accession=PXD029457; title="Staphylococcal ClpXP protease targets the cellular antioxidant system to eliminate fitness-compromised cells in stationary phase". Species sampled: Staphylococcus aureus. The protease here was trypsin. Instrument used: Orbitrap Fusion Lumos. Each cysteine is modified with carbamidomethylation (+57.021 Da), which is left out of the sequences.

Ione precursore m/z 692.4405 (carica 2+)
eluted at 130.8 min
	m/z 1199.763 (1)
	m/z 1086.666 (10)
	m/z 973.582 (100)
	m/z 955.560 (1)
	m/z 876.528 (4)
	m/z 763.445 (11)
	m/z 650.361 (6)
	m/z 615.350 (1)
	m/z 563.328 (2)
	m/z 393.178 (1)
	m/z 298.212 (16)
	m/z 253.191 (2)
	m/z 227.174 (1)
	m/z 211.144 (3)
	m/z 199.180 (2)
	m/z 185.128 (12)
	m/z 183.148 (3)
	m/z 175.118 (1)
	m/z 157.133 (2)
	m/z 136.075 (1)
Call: ALIIPILSGFIAR
Assignment confidence: 0.99
Modifications: none
Formula: C67H114N16O15
Share of listed intensity explained: 96%
Bonds covered: 8 of 12
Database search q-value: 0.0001
Order not fixed by the main ion series: A1-L2, G9-A12
Peak labels:
175.12	y(1)
563.33	y(5)
650.36	y(6)
763.45	y(7)
876.53	y(8)
973.58	y(9)
1086.67	y(10)
185.13	b(2)
298.21	b(3)
157.13	a(2)
183.15	int(IP-CO)
199.18	int(LI-CO)
211.14	int(IP)
227.17	int(LI)
615.35	int(PILSGF)